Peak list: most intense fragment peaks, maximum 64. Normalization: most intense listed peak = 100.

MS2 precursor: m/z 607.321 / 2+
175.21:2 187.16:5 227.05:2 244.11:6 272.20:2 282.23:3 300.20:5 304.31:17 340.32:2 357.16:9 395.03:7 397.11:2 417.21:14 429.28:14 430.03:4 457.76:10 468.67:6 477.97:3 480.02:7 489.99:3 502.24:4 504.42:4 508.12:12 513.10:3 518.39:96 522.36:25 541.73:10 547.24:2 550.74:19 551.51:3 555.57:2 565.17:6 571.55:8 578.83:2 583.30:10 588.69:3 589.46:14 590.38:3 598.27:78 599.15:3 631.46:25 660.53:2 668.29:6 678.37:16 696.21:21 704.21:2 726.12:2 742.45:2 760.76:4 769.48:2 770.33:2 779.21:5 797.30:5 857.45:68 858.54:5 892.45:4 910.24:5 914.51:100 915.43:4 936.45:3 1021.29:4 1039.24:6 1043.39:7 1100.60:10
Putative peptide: LGEGPEITLER, 99%
Modifications: none; Elemental formula: C52H88N14O19; Monoisotopic mass: 1212.6350 Da; Bond coverage: 9 of 10; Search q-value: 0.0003; Protein's organism: Oryza sativa; Order not shown by the fragments: P5-E6
Fragment annotation:
175.21	y_1
272.20	a_3
282.23	b_3-H2O
300.20	b_3
304.31	y_2
357.16	b_4
417.21	y_3
429.28	y_7++
457.76	y_8++
518.39	y_4
522.36	y_9++
541.73	y_10-H2O++
550.74	y_10++
565.17	b_6-H2O
583.30	b_6
598.27	precursor-H2O++
631.46	y_5
678.37	b_7-H2O
696.21	b_7
742.45	y_6-H2O
797.30	b_8
857.45	y_7
858.54	y_7 isotope
892.45	b_9-H2O
914.51	y_8
915.43	y_8 isotope
1043.39	y_9
1100.60	y_10

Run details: The biological source of the sample is Oryza sativa. Sample conditions: material: undifferentiated cultured cells; extract: tryptic digest; fraction: IEF fraction 1. Protease: trypsin. Analysis was carried out on LTQ Orbitrap. Fragment tolerance: 0.5 m/z.